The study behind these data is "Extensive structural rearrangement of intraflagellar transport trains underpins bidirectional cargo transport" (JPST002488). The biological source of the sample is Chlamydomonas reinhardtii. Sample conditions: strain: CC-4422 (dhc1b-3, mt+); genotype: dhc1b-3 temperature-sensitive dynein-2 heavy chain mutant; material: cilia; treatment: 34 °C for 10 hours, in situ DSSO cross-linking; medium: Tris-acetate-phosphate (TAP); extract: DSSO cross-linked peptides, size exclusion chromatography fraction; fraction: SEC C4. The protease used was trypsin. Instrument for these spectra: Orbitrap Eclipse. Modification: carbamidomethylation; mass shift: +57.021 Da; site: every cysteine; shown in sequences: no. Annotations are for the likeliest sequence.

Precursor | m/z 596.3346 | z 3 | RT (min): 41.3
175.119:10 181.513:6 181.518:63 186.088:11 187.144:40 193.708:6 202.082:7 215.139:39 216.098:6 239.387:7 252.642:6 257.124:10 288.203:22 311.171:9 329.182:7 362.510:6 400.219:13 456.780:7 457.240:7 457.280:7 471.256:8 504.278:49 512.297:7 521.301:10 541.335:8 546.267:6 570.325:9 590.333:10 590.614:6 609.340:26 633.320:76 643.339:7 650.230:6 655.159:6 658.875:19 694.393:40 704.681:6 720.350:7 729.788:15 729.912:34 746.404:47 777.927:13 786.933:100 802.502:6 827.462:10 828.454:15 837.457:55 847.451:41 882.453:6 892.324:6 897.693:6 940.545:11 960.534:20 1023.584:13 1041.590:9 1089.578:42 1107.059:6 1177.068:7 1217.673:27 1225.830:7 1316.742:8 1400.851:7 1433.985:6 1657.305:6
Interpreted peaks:
- y1, 175.12
- internal-NA, 186.09
- a2, 187.14
- b2, 215.14
- internal-TN, 216.10
- y4^2, 252.64
- internal-NAA, 257.12
- y2, 288.20
- b3-H2O, 311.17
- b3, 329.18
- b4, 400.22
- b5, 471.26
- y4, 504.28
- b10-H2O^2, 512.30
- b10^2, 521.30
- b6, 570.33
- prec-H2O^3, 590.33
- y10^2, 609.34
- y5, 633.32
- y11^2, 658.88
- y12^2, 694.39
- y13^2, 729.91
- y6, 746.40
- y14-H2O^2, 777.93
- y14^2, 786.93
- b8, 827.46
- y15-H2O^2, 828.45
- y15^2, 837.46
- y7, 847.45
- b9, 940.55
- y8, 960.53
- b10-H2O, 1023.58
- b10, 1041.59
- y9, 1089.58
- y10, 1217.67
- y11, 1316.74
Hits:
- ITNAAVKELTIESEIR, probability 99%
Chemical formula: C77H135N21O27; Precursor mass error: -0.9 ppm; Cleavages seen: 14 of 15; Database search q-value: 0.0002